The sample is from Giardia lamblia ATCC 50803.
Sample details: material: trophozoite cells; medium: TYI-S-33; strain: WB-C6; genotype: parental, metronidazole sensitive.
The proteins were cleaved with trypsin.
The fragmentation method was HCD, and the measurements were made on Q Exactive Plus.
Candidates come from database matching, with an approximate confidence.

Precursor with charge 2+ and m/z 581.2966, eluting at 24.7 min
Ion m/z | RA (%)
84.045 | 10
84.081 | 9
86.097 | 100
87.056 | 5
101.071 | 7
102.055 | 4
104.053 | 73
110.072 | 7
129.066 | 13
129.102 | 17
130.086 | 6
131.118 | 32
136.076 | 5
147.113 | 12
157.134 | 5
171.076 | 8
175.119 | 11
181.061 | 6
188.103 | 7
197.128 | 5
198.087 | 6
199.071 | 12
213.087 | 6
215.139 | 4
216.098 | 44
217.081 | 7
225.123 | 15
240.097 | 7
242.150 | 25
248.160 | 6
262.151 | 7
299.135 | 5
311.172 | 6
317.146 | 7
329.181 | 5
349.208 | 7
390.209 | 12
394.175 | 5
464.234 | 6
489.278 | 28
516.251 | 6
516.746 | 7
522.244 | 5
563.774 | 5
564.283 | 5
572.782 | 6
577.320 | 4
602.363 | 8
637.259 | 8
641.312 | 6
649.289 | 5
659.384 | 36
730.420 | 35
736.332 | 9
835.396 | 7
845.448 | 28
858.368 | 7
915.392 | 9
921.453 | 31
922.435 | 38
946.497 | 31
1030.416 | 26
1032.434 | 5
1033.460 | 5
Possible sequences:
1. TNTDAGIVQSR, confident
PTMs: none
Precursor error: +0.1 ppm
Intensity explained: 47%
Protein: 26S proteasome regulatory subunit (GL50803_0091643, A0A644EZH6)
Organism: Giardia intestinalis
Marked peaks:
immonium Q-NH3 84.05
immonium L/I 86.10
immonium N 87.06
immonium Q 101.07
internal AG 129.07
y1 175.12
a2 188.10
b2-H2O 198.09
b2-NH3 199.07
b2 216.10
internal TD 217.08
y2 262.15
b3-H2O 299.14
b3 317.15
y3 390.21
y4 489.28
parent-NH3(2+) 572.78
y5 602.36
y6 659.38
y7 730.42
y8 845.45
y9 946.50
Probable second peptide in the scan: LQSEQLSETK, charge 2, m/z 581.80; its peaks: y1 147.11, b2 242.15, y2 248.16, b3 329.18, y4 464.23, y5 577.32, y8 921.45